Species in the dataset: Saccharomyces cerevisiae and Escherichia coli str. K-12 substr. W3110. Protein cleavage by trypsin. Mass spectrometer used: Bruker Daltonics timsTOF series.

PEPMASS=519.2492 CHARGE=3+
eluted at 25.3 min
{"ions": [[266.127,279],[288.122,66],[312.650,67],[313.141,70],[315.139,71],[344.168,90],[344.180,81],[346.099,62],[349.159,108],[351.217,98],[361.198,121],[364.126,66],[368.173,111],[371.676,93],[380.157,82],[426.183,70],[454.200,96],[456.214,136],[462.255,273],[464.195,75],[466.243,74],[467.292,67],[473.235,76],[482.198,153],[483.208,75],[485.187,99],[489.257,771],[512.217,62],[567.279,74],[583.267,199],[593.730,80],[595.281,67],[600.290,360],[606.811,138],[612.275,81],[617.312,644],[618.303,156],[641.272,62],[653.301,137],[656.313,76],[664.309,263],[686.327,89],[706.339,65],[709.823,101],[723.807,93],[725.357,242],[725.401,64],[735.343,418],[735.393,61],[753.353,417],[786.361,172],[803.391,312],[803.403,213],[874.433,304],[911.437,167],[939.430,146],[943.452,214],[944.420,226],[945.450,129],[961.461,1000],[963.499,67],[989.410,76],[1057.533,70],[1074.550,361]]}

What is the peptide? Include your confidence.
SEAGHISAWQQWR
P(correct): 99%

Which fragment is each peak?
288.122 [b3], 344.168 [y2-NH3], 361.198 [y2], 368.173 [b8-H2O^2+], 454.200 [a5], 464.195 [b5-H2O], 482.198 [b5], 489.257 [y3], 595.281 [b6], 600.290 [y4-NH3], 617.312 [y4], 664.309 [b7-H2O], 725.357 [a8], 735.343 [b8-H2O], 753.353 [b8], 786.361 [y5-NH3], 803.391 [y5], 874.433 [y6], 911.437 [a9], 939.430 [b9], 943.452 [y7-H2O], 961.461 [y7], 1057.533 [y8-NH3], 1074.550 [y8]